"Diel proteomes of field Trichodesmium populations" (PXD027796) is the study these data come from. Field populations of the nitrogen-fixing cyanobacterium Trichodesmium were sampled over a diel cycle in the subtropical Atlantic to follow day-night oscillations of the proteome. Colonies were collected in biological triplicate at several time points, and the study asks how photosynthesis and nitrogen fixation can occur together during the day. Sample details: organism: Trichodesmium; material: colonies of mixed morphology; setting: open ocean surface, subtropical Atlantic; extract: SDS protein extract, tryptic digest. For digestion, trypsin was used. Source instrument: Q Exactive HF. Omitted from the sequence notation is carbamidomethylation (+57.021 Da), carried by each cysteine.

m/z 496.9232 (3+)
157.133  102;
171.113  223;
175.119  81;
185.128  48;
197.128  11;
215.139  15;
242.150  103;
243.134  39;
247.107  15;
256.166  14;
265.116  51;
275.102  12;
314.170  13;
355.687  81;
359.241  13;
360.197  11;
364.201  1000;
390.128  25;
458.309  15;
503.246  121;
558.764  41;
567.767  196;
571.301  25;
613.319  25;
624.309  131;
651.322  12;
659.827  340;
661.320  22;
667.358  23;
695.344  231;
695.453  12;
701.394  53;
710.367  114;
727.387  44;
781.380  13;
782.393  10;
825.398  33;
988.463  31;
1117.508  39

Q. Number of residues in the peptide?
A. A total of 13 residues.

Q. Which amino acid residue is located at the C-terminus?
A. Residue: arginine (R).

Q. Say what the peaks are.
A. y1 175.119, y3 360.197, y6++ 364.201, y8++ 503.246, y9++ 567.767, y10++ 624.309, y11++ 659.827, y12++ 695.344, b2 171.113, b3 242.150, y5-NH3 613.319, y6-NH3 710.367, y6-NH3++ 355.687, y7-NH3 825.398, y8-NH3 988.463, y9-NH3 1117.508, y9-H2O++ 558.764, AI-CO internal 157.133, AI internal 185.128, IE-CO internal 215.139, IE internal 243.134, AAI internal 256.166, AIE internal 314.170

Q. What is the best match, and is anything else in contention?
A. VAAIEYDPNRNAR
Estimated confidence: 99%

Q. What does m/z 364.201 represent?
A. m/z 364.201 = y6++; the last 6 residues (PNRNAR), charge 2+.

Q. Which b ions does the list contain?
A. b2 and b3.